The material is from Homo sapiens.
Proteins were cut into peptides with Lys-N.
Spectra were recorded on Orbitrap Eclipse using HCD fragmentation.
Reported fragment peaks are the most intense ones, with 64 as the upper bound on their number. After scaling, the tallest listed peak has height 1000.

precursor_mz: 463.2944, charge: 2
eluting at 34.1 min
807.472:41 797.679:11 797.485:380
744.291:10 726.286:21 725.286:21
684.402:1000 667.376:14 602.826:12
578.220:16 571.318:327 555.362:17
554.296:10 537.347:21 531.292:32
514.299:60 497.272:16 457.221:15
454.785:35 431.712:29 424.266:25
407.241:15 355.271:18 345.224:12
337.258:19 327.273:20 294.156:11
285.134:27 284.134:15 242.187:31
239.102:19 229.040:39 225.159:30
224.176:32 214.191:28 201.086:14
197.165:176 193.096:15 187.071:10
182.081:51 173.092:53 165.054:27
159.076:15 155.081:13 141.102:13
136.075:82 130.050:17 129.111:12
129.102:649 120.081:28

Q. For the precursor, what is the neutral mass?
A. 924.574 Da. Working: subtract the proton mass 1.00728 from the m/z, then multiply by 2.

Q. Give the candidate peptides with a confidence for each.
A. KILGPRLE [0.99]

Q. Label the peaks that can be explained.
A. 130.050 y1-H2O, 155.081 internal GP, 214.191 a2, 224.176 b2-H2O, 225.159 b2-NH3, 242.187 b2, 327.273 a3, 337.258 b3-H2O, 355.271 b3, 424.266 internal LGPR, 454.785 prec-NH3^2+, 497.272 y4-NH3, 514.299 y4, 554.296 y5-NH3, 571.318 y5, 667.376 y6-NH3, 684.402 y6, 797.485 y7